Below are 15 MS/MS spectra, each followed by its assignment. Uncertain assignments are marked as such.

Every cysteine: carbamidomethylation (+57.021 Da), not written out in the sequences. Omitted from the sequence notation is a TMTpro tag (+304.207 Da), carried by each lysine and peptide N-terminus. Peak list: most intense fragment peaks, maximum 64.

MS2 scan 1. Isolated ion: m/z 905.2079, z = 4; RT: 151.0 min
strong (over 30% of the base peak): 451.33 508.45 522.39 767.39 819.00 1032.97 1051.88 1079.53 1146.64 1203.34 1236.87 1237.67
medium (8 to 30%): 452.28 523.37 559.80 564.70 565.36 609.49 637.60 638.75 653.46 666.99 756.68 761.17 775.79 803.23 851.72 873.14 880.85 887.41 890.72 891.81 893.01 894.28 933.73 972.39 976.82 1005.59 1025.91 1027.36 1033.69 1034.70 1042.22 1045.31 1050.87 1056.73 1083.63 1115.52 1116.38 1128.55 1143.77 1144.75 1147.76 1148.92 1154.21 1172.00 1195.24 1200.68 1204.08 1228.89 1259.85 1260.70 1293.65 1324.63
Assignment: LDLN[+0.9840]GNTLGEEGCEQLQEVLEGFNMAK, 50%; LDLNGN[+0.9840]TLGEEGCEQLQEVLEGFNMAK, 10%
The fragments leave the site open.
Fragment annotation under the best match: y1 (451.33); y2 (522.39); y2 13C (523.37); y3 (653.46); y4 (767.39); a7 (1005.59); b7 (1033.69); b7 13C (1034.70); y15^2 (1050.87); y16^2 (1079.53); y17^2 (1143.77); b8 (1146.64); b8 13C (1147.76); b19^2 (1203.34); y19^2 (1236.87); b20^2 (1259.85); b21^2 (1324.63)

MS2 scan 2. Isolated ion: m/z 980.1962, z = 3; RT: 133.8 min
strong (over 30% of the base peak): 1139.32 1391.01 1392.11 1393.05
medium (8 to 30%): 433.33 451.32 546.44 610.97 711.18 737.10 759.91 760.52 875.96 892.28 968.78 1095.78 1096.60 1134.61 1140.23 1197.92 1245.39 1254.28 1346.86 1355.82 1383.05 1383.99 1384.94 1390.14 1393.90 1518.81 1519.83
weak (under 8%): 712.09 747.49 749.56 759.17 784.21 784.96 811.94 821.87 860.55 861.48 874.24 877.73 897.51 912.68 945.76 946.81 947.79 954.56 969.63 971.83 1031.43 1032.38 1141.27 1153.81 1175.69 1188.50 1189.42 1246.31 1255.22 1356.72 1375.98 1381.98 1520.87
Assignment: QISNLQQSISDAEQ[+0.9840]RGENALK, 85%; QISNLQQSISDAEQRGEN[+0.9840]ALK, 5%
The fragments leave the site open.
Precursor error: +0.5 ppm
Bond coverage: 8 of 20
Protein: Keratin, type II cytoskeletal 1 (KRT1, P04264)
Order not fixed by the main ion series: I2-S3, L5-I9, S10-D11, A12-E13, Q14-E17, N18-L20
Fragment annotation under the best match: b1 (433.33); y1 (451.32); b2 or y2-H2O (546.44); y8^2 (610.97); y10^2 (711.18); b4 (747.49); y4 (749.56); y12^2 (811.94); b17^2 (1095.78); y17^2 (1096.60); y18^2 (1153.81); a8 (1175.69); b11 (1518.81)

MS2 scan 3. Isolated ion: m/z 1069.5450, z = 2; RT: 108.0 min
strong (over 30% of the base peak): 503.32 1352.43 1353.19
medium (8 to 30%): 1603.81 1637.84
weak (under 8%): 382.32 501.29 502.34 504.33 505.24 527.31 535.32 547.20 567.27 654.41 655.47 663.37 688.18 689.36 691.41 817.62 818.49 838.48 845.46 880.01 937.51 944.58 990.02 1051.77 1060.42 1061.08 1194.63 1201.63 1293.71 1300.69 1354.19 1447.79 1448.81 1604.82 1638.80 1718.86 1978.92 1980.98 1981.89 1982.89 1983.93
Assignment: DDGVFVQEVTQN[+0.9840]SPAAR, 85%; DDGVFVQEVTQ[+0.9840]NSPAAR, 15%
The fragments leave the site open.
Precursor error: +6.7 ppm
Bond coverage: 8 of 16
Protein: Neuroblast differentiation-associated protein AHNAK (AHNAK, Q09666)
Order not fixed by the main ion series: G3-V4, Q7-E8, T10-N12, S13-R17
Fragment annotation under the best match: y5 (501.29); y5 13C (502.34); b2 (535.32); b4 (691.41); b5 (838.48); y8 (845.46); b6 (937.51); y9 (944.58); b8 (1194.63); y11 (1201.63); b9 (1293.71); y12 (1300.69); y13 (1447.79); y13 13C (1448.81); y15 (1603.81); y15 13C (1604.82); b12 (1637.84); b12 13C (1638.80); y16 (1718.86)

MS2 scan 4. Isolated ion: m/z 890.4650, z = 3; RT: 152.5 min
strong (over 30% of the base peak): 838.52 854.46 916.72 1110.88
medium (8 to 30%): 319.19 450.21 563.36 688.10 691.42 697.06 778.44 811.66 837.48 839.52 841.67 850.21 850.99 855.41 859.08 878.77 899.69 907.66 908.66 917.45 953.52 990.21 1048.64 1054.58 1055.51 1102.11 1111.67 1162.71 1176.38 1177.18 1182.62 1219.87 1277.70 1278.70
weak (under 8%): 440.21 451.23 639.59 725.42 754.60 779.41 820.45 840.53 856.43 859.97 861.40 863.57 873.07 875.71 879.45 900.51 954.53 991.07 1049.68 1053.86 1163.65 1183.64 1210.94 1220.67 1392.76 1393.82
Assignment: FAN[+0.9840]SLPINDPLQTVYQLMSGR, 95%
Precursor error: -4.6 ppm
Bond coverage: 14 of 20
Protein: Protein transport protein Sec16A (SEC16A, O15027)
Order not fixed by the main ion series: F1-S4, P6-I7, P10-L11, G20-R21
Fragment annotation: y3 (319.19); y4 (450.21); y4 13C (451.23); y5 (563.36); b10^2 or y12-H2O^2 (688.10); y6 (691.42); y12^2 (697.06); b4 (725.42); y13^2 (754.60); y14^2 (811.66); b5-H2O (820.45); y7-NH3 (837.48); b5 (838.52); b5 13C (839.52); b13-H2O^2 (850.21); y7 (854.46); y7 13C (855.41); b13^2 or y15-H2O^2 (859.08); b14-H2O^2 (899.69); y16^2 (916.72); b6-H2O (917.45); y8 (953.52); y8 13C (954.53); b15^2 (990.21); b7 (1048.64); b7 13C (1049.68); y9 (1054.58); y9 13C (1055.51); b17^2 (1110.88); b8 (1162.71); b8 13C (1163.65); b18^2 (1176.38); y10 (1182.62); y10 13C (1183.64); b19^2 (1219.87); b9 (1277.70); b9 13C (1278.70); y12 (1392.76); y12 13C (1393.82)

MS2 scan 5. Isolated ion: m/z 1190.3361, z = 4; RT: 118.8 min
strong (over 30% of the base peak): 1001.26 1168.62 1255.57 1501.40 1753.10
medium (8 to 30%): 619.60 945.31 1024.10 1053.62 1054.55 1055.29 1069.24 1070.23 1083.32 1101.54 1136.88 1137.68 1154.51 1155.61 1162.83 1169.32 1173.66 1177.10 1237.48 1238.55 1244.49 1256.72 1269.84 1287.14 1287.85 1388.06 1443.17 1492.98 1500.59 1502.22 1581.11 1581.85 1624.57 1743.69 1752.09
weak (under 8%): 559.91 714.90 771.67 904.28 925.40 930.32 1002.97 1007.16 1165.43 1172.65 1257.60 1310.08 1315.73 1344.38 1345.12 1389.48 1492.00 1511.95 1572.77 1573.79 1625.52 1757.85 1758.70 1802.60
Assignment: ESDSTQTTTPSASCPESNSVNQVEDMEIETSEVKK isolated at M+1, 25%; ESDSTQTTTPSASCPESN[+0.9840]SVNQVEDMEIETSEVKK, 25%; ESDSTQTTTPSASCPESNSVN[+0.9840]QVEDMEIETSEVKK, 25%; ESDSTQTTTPSASCPESNSVNQ[+0.9840]VEDMEIETSEVKK, 10%
Deamidation and a 13C precursor both add about 1 Da.
Protein: Nucleosome-remodeling factor subunit BPTF (BPTF, Q12830)
Fragment annotation under the best match: y7^2 (714.90); y8^2 (771.67); y21^3 (1001.26); b7 (1053.62); y22^3 (1054.55); y23^3 (1083.32); b8 (1154.51); y26^3 (1168.62); b20-H2O^2 (1177.10); b9-H2O (1237.48); b9-H2O 13C (1238.55); b9 (1255.57); b9 13C (1256.72); y17^2 (1287.14); y18^2 (1344.38); y19^2 (1388.06); y21-H2O^2 (1492.00); y21^2 (1500.59); y22^2 (1581.11); y23^2 (1624.57); y26^2 (1752.09); b14 (1757.85); b14 13C (1758.70); y27^2 (1802.60)

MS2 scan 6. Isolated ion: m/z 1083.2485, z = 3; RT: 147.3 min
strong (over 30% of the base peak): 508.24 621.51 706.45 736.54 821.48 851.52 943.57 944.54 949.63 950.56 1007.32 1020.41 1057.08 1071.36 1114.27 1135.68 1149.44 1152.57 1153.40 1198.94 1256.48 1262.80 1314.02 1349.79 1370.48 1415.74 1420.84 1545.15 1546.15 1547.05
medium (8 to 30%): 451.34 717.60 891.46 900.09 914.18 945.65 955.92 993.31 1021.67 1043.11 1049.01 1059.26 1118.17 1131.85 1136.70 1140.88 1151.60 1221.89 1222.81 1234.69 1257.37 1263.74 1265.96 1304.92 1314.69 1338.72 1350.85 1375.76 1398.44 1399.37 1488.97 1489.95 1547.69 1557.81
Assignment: LAVEGMLEDLIN[+0.9840]SHADVNAVDDLGK, 90%
Precursor error: +9.2 ppm
Bond coverage: 16 of 24
Protein: Neurogenic locus notch homolog protein 1 (NOTCH1, P46531)
Order not fixed by the main ion series: A2-E4, G5-D9, N12-S13, L23-G24
Fragment annotation: y1 (451.34); y3 (621.51); b4 (717.60); y4 (736.54); y5 (851.52); y6 (950.56); y7 (1021.67); b17^2 (1057.08); b18^2 (1114.27); y8 (1135.68); y8 13C (1136.70); b19-H2O^2 (1140.88); y9 (1234.69); b9 (1262.80); b9 13C (1263.74); y10 (1349.79); y10 13C (1350.85); b10 (1375.76); b24^2 (1399.37); y24^2 (1415.74); y11 (1420.84); b11 (1488.97); b11 13C (1489.95); y12 (1557.81)

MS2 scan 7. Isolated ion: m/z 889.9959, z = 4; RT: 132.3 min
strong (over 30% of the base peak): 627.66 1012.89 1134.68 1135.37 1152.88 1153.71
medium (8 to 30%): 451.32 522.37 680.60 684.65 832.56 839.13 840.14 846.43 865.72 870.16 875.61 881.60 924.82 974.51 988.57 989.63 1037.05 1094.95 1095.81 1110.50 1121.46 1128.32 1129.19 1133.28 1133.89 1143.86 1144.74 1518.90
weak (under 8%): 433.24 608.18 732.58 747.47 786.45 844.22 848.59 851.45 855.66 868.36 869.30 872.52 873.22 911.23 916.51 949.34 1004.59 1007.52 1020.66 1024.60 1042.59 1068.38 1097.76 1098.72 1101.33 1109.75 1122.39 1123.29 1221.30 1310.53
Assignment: QISNLQQSISDAEQRGEN[+0.9840]ALKDAK, 65%; QISNLQQSISDAEQRGENALKDAK isolated at M+1, 20%; QISNLQQSISDAEQ[+0.9840]RGENALKDAK, 5%
Protein: Keratin, type II cytoskeletal 1 (KRT1, P04264)
Fragment annotation under the best match: b1 (433.24); y1 (451.32); y2 (522.37); y6^2 (627.66); y13^3 (680.60); b4 (747.47); b12-H2O^2 (786.45); a5 (832.56); b21^3 (974.51); b6 (988.57); b22^3 (1012.89); b17^2 (1094.95); y15^2 (1121.46); b18-H2O^2 (1143.86); b18^2 (1152.88); y17^2 (1221.30); b11 (1518.90)

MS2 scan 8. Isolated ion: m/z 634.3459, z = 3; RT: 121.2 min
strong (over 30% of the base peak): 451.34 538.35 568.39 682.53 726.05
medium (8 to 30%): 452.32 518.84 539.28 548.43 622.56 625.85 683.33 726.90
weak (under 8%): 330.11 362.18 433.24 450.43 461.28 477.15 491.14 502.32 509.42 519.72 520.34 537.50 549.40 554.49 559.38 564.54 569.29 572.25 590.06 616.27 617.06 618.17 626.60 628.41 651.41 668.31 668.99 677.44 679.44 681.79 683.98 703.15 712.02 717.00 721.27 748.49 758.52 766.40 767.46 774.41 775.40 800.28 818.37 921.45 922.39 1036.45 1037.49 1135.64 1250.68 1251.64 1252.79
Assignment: GEGPEFDVN[+0.9840]LSK, 99%
Precursor error: +4.4 ppm
Bond coverage: 8 of 11
Protein: Neuroblast differentiation-associated protein AHNAK (AHNAK, Q09666)
Order not fixed by the main ion series: G1-G3, P4-E5
Fragment annotation: y1 (451.34); y1 13C (452.32); b6^2 (461.28); b7^2 (518.84); y2 (538.35); y2 13C (539.28); b3 (548.43); b3 13C (549.40); y7^2 (564.54); b8^2 (568.39); b9^2 (625.85); y3 (651.41); y9^2 (677.44); b10^2 (682.53); b11-H2O^2 (717.00); b11^2 (726.05); y4-H2O (748.49); y4 (766.40); y4 13C (767.46); b5 (774.41); b5 13C (775.40); b6 (921.45); b6 13C (922.39); b7 (1036.45); b7 13C (1037.49); b8 (1135.64); b9 (1250.68); b9 13C (1251.64)

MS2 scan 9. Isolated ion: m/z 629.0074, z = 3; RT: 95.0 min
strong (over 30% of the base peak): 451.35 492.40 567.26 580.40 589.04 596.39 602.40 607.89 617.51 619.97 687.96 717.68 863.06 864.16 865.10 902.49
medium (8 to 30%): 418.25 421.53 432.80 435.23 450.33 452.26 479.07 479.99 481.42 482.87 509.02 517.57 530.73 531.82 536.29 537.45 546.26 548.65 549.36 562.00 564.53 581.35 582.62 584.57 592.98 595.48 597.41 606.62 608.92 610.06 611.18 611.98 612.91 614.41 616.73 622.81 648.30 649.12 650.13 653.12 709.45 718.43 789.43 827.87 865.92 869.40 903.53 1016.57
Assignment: IQN[+0.9840]GALNCEEK, 98%
Precursor error: +5.1 ppm
Bond coverage: 9 of 10
Protein: Microtubule-actin cross-linking factor 1, isoforms 1/2/3/4/5 (MACF1, Q9UPN3)
Order not fixed by the main ion series: N3-G4
Fragment annotation: b1 (418.25); y1 (451.35); y1 13C (452.26); y5^2 (492.40); b7^2 (509.02); b2 (546.26); y2 (580.40); y2 13C (581.35); y7^2 (584.57); b8^2 (589.04); y3 (709.45); b10^2 (717.68); b4 (718.43); b5 (789.43); y4 (869.40); b6 (902.49); b6 13C (903.53); b7 (1016.57)

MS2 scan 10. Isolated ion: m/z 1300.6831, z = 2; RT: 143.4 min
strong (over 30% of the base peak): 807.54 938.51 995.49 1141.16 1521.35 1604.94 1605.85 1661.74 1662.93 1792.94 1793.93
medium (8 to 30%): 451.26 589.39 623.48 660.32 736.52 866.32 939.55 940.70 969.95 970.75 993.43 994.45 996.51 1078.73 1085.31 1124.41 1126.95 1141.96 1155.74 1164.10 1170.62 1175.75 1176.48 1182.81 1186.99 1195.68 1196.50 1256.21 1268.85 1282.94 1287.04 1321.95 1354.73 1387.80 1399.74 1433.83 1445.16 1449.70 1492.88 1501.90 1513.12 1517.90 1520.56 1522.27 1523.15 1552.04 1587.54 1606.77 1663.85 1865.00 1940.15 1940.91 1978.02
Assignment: NGIAFMGPPSQ[+0.9840]AMWALGDK, 60%; NGIAFMGPPSQAMWALGDK isolated at M+1, 20%; N[+0.9840]GIAFMGPPSQAMWALGDK, 5%
Deamidation and a 13C precursor both add about 1 Da.
Protein: Acetyl-CoA carboxylase 1 (ACACA, Q13085)
Fragment annotation under the best match: y1 (451.26); b3 (589.39); y3 (623.48); b4 (660.32); y4 (736.52); y5 or b5 (807.54); b6 (938.51); b6 13C (939.55); b7 (995.49); b7 13C (996.51); y8 (1195.68); y8 13C (1196.50); b11-H2O (1387.80); y12 (1605.85); y12 13C (1606.77); y13 (1662.93); y13 13C (1663.85); y14 or b14 (1793.93); b15 (1865.00); b16 (1978.02)

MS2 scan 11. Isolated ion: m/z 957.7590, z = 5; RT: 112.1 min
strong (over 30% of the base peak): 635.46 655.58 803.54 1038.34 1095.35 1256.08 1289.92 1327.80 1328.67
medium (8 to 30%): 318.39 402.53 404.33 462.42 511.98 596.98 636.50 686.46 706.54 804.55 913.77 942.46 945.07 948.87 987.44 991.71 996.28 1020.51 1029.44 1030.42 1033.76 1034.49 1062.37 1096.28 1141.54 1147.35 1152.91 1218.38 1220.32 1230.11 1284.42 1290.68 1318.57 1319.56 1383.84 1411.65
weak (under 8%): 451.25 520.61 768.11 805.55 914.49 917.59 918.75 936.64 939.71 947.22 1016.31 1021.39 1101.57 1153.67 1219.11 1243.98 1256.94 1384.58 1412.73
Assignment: VPANPASVSTVPSKLPTSSKPPGAVPSNALTNPAPSK isolated at M+2, 55%; VPANPASVSTVPSKLPTSSKPPGAVPSN[+0.9840]ALTNPAPSK isolated at M+1, 20%; VPANPASVSTVPSKLPTSSKPPGAVPSNALTN[+0.9840]PAPSK isolated at M+1, 10%; VPAN[+0.9840]PASVSTVPSKLPTSSKPPGAVPSNALTNPAPSK isolated at M+1, 5%
Deamidation and a 13C precursor both add about 1 Da.
Protein: Mitochondrial antiviral-signaling protein (MAVS, Q7Z434)
Fragment annotation under the best match: y3^2 (318.39); y5^2 (402.53); b1 (404.33); y1 (451.25); y3 (635.46); y3 13C (636.50); b4 (686.46); y4 (706.54); y5 (803.54); y5 13C (804.55); y6 (917.59); b15^2 (1029.44); b23^3 (1038.34); b24^3 (1062.37); b25^3 (1095.35); y26^3 (1152.91); b29^3 (1218.38); b30^3 (1256.08); b11 (1327.80); b11 13C (1328.67); b34^3 (1383.84)

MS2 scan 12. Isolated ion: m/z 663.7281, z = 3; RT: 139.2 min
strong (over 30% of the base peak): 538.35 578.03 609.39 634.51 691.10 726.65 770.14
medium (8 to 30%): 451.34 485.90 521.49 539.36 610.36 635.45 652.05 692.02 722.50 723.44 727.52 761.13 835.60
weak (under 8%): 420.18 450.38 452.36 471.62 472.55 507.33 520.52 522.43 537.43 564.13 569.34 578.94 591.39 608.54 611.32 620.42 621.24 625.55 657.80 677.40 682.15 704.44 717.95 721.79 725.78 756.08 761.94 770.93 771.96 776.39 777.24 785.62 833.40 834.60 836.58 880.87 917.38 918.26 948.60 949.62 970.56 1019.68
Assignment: N[+0.9840]GLWGHALLLASK, 98%
Precursor error: -4.0 ppm
Bond coverage: 8 of 12
Protein: Protein transport protein Sec16A (SEC16A, O15027)
Order not fixed by the main ion series: G2-H6
Fragment annotation: b1 (420.18); y1 (451.34); y1 13C (452.36); b6^2 (485.90); b7^2 (521.49); y2 (538.35); y2 13C (539.36); b8^2 (578.03); y3-H2O (591.39); y3 (609.39); y3 13C (610.36); b9^2 (634.51); b10^2 (691.10); y4 (722.50); y4 13C (723.44); b11^2 (726.65); b12-H2O^2 (761.13); b12^2 (770.14); y12^2 (785.62); y5 (835.60); y5 13C (836.58); y6 (948.60); y6 13C (949.62); b6 (970.56); y7 (1019.68)

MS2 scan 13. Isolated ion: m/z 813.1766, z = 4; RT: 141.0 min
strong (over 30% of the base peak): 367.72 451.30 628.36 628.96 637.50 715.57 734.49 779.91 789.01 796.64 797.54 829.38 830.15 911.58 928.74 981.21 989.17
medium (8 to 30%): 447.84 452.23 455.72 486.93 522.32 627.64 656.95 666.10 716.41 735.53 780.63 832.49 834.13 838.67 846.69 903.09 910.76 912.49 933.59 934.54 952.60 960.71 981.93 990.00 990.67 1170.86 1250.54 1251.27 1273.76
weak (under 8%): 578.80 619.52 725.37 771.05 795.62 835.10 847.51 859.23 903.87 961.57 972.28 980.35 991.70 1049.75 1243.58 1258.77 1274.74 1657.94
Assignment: not identified

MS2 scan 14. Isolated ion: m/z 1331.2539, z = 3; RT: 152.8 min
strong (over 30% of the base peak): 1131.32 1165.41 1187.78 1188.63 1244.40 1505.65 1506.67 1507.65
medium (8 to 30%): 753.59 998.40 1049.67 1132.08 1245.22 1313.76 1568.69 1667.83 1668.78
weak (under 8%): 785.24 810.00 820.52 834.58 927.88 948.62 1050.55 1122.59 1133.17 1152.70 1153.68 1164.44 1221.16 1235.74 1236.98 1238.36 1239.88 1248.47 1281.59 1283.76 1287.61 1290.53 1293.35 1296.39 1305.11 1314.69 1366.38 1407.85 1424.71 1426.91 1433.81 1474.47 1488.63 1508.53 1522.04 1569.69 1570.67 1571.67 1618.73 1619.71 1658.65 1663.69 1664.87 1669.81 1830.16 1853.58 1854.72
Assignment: ALMDEEDMDDVVDADEYLIPQQGFFSS[+79.9663]PSTSR, 55%; ALMDEEDMDDVVDADEYLIPQQGFFS[+79.9663]SPSTSR, 10%; ALMDEEDMDDVVDADEYLIPQQGFFSSPS[+79.9663]TSR, 10%; ALMDEEDMDDVVDADEYLIPQQGFFSSPSTS[+79.9663]R, 10%
The fragments leave the site open.
Protein: Epidermal growth factor receptor (EGFR, P00533)
Fragment annotation under the best match: y13^2 (753.59); y14^2 (810.00); b16^2 (1049.67); b17^2 (1131.32); y10 (1152.70); b18^2 (1187.78); b19^2 (1244.40); y13-H3PO4 (1407.85); y13-NH3 (1488.63); y13 (1505.65); y13 13C (1506.67); b11 (1568.69); b11 13C (1569.69); y14 (1618.73); b12 (1667.83); b12 13C (1668.78)

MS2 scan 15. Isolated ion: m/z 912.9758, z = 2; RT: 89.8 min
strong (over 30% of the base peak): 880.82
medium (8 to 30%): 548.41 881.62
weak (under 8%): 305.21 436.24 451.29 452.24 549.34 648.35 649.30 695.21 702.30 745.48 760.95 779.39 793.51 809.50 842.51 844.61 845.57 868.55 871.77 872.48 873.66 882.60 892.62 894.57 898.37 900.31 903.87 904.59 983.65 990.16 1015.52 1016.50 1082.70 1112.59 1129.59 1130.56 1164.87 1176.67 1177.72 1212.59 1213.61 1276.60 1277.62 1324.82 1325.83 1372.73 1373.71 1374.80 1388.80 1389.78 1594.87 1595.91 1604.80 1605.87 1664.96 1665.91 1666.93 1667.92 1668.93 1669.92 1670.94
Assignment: MPDMHVNM[+15.9949]PK isolated at M+1, 90%; MPDMHVN[+0.9840]M[+15.9949]PK, 5%
Deamidation and a 13C precursor both add about 1 Da.
Bond coverage: 6 of 9
Protein: Neuroblast differentiation-associated protein AHNAK (AHNAK, Q09666)
Order not fixed by the main ion series: P2-D3, H5-V6, P9-K10
Fragment annotation under the best match: b1 (436.24); y2 (548.41); y2 13C (549.34); b3 (648.35); b3 13C (649.30); b4 (779.39); y4 (809.50); b6 (1015.52); b6 13C (1016.50); b7 (1129.59); b7 13C (1130.56); y7 (1176.67); y7 13C (1177.72); b8 (1276.60); b8 13C (1277.62); y9 (1388.80); y9 13C (1389.78)

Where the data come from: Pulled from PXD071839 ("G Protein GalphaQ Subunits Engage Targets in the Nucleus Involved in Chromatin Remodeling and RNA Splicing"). The sample was prepared from Homo sapiens. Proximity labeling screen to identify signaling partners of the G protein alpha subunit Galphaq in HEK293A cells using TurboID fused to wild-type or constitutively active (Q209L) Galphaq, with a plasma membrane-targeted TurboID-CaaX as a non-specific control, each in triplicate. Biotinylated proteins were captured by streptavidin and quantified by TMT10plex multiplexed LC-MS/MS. Proteins were proteolysed with trypsin. Spectra were recorded on Orbitrap Fusion using CID fragmentation. MS2 resolution: low (0.5 m/z tolerance).